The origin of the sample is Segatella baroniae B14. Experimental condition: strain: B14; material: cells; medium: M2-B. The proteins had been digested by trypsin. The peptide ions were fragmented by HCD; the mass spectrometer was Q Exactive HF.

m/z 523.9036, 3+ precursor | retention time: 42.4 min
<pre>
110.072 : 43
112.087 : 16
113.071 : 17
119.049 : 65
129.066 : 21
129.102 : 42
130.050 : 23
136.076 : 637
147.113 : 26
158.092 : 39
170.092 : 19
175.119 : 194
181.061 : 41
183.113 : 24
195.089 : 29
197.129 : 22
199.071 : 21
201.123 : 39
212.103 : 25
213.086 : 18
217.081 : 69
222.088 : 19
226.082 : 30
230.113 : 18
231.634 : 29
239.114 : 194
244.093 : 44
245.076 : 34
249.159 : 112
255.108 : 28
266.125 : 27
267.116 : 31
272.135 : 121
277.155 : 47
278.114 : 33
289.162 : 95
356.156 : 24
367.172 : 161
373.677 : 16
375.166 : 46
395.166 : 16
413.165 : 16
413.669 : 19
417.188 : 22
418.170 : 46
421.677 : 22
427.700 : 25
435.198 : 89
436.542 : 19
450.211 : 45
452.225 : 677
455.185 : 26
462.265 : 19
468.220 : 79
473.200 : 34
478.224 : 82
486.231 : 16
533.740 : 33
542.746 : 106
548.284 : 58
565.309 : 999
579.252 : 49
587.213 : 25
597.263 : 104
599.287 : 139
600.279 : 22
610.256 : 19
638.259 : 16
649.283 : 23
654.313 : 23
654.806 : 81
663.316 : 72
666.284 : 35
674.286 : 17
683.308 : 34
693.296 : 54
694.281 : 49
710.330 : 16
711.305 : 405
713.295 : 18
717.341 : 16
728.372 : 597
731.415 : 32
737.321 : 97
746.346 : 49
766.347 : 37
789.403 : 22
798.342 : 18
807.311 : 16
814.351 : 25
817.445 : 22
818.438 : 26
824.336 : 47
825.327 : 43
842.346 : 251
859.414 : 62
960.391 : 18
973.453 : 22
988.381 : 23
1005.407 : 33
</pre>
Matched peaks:
ion	m/z
immonium H	110.072
immonium R-NH3	112.087
immonium Y	136.076
y1-NH3	158.092
y1	175.119
int QT-H2O	212.103
int EN-H2O	226.082
int QT	230.113
b2	239.114
int EN	244.093
int YL-CO	249.159
int HQ	266.125
y2-NH3	272.135
int YL	277.155
int YN	278.114
y2	289.162
b6(2+)	356.156
b3	367.172
b7-NH3(2+)	413.165
b7(2+)	421.677
y3-NH3	435.198
b4-H2O	450.211
y3	452.225
b4	468.220
int QTEN	473.200
y8-H2O(2+)	542.746
y4-NH3	548.284
y4	565.309
b5-H2O	579.252
b5	597.263
a6	683.308
b6-H2O	693.296
b6-NH3	694.281
b6	711.305
y5	728.372
a7	814.351
b7-H2O	824.336
b7-NH3	825.327
b7	842.346
y6	859.414
y7	973.453
b8-NH3	988.381
b8	1005.407
Leading candidate: THQTENMYLYNR
Probability correct: 0.90
Modifications: none
Intensity explained: 76%
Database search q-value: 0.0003
Protein: Uncharacterized protein (PBR_1709, D8DV93)
Residues: 554-565
Measured neutral mass: 1568.689 Da